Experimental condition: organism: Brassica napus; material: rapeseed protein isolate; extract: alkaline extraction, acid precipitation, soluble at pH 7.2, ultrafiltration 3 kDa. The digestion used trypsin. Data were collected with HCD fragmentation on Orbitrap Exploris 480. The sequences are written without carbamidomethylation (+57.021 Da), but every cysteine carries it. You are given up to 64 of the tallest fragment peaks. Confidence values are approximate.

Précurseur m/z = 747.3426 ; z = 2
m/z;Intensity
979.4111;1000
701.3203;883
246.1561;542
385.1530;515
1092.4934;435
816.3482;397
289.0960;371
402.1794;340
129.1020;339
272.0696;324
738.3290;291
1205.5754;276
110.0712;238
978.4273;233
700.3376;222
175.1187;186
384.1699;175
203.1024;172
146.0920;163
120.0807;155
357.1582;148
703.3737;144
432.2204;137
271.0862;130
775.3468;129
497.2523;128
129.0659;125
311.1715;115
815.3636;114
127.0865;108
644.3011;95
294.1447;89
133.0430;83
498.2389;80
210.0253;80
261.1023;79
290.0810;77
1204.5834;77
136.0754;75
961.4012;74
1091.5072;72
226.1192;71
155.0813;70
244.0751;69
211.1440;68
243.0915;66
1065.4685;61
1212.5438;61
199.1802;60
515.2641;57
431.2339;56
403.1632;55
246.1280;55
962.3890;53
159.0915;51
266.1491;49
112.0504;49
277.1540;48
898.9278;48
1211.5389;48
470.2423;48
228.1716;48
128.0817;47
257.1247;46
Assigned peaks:
127.09,internal GP-CO
133.04,imm C(cam)
136.08,imm Y
155.08,internal GP
175.12,y1+
246.16,y2+
261.10,a2+
271.09,b2-H2O+
272.07,b2-NH3+
277.15,internal IY
289.10,b2+
384.17,b3-H2O+
385.15,b3-NH3+
402.18,b3+
432.22,y4+
497.25,b4-H2O+
498.24,b4-NH3+
515.26,b4+
644.30,y6+
701.32,y7+
738.33,precursor-H2O++
775.35,b6-H2O+
816.35,y8+
961.40,y9-H2O+
962.39,y9-NH3+
979.41,y9+
1092.49,y10+
1205.58,y11+
Peptide candidates:
* QCLIYDGPDAN[Deamidated]AR	0.98
Molecular formula: C62H96N18O23S
Theoretical neutral mass: 1492.6616 Da
Explained intensity: 66%
Bond coverage: 9 of 12
Precursor neutral mass: 1492.671 Da